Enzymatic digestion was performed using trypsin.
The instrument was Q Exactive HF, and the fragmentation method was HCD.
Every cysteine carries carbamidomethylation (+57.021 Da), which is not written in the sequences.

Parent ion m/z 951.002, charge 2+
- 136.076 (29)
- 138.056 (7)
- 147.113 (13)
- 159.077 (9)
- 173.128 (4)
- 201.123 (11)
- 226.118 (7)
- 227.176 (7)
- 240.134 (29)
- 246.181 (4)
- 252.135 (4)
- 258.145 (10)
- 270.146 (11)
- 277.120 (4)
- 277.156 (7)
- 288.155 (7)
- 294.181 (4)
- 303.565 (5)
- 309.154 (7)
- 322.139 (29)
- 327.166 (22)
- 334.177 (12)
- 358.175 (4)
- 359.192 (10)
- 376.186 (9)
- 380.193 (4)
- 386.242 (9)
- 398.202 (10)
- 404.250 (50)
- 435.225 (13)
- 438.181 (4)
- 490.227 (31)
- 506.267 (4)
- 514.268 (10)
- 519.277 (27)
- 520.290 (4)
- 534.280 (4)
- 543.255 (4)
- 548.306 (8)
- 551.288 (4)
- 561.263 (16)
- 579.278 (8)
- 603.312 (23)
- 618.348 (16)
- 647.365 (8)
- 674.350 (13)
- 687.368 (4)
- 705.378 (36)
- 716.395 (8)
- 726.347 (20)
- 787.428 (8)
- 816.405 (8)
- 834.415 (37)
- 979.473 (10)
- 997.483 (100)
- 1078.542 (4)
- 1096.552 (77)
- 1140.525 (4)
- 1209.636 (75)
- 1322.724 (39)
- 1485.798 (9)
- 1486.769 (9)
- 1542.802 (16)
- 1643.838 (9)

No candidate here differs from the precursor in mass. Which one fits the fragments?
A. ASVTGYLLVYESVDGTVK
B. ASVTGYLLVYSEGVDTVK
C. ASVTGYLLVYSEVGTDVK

Choose A, ASVTGYLLVYESVDGTVK. The number of matched b and y ions is 18 for A, 15 for B and 16 for C.

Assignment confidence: 99%
Fragment ions:
147.113  y1
246.181  y2
404.250  y4
519.277  y5
618.348  y6
705.378  y7
834.415  y8
997.483  y9
1096.552  y10
1209.636  y11
1322.724  y12
1485.798  y13
1542.802  y14
1643.838  y15
159.077  b2
258.145  b3
359.192  b4
579.278  b6
386.242  y4-H2O
687.368  y7-H2O
816.405  y8-H2O
979.473  y9-H2O
1078.542  y10-H2O
240.134  b3-H2O
398.202  b5-H2O
561.263  b6-H2O
674.350  b7-H2O
787.428  b8-H2O
173.128  int. VT-CO
201.123  int. VT
227.176  int. LL
270.146  int. SVT-H2O
277.156  int. YL
288.155  int. SVT
322.139  int. TGY
334.177  int. GYL
435.225  int. TGYL
136.076  Y immonium